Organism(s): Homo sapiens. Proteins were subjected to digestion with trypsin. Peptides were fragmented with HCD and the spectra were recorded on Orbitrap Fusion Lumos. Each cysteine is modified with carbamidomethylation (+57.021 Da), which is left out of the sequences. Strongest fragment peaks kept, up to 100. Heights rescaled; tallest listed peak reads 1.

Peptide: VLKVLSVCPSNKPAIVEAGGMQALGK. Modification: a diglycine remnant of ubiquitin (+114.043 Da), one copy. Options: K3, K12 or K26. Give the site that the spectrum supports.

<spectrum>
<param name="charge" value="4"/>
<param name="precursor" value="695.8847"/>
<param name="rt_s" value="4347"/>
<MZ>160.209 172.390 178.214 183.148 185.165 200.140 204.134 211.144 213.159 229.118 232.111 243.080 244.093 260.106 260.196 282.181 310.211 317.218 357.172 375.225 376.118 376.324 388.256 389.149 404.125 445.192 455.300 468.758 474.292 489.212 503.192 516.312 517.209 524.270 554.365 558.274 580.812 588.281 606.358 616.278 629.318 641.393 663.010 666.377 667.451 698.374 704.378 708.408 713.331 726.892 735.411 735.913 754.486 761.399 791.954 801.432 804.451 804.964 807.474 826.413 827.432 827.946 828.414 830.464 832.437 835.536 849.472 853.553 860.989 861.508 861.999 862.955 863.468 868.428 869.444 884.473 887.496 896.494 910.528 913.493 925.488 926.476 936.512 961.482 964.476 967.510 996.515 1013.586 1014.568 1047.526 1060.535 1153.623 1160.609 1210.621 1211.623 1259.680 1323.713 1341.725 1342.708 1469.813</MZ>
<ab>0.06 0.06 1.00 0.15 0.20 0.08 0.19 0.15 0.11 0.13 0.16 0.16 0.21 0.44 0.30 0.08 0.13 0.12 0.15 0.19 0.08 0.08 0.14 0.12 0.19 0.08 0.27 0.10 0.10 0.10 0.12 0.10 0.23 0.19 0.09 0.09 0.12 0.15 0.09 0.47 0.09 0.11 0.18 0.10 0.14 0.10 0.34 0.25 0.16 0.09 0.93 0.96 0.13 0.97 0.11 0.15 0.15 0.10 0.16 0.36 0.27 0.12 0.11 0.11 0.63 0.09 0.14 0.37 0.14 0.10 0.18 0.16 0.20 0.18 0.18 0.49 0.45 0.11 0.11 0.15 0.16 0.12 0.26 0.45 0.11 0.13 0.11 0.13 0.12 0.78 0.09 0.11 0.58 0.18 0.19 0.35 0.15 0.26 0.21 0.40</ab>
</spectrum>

The modification resides on K3; written in full, VLK(+114.04)VLSVCPSNKPAIVEAGGMQALGK. Placement on K3 fits y15 2+ at 735.411, b7 at 853.553 and y15 at 1469.813; placement on K12 does not. Putting the modification on K3 matches y15 2+ at 735.411, y9 at 832.437 and y10 at 961.482; putting it on K26 does not.

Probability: 99%
Peak assignments:
185.165,a2
204.134,y2
213.159,b2
282.181,internal PAI
317.218,y3
388.256,y4
455.300,b3
516.312,y5
554.365,b4
667.451,b5
704.378,y7
726.892,y15-NH3 2+
735.411,y15 2+
735.913,y15 2+ 13C
754.486,b6
761.399,y8
804.451,b14 2+
827.432,y17-NH3 2+
832.437,y9
835.536,b7-H2O
853.553,b7
860.989,b15 2+
884.473,y18 2+
910.528,b16 2+
961.482,y10
1013.586,b8
1060.535,y11
1323.713,y14-H2O
1341.725,y14
1469.813,y15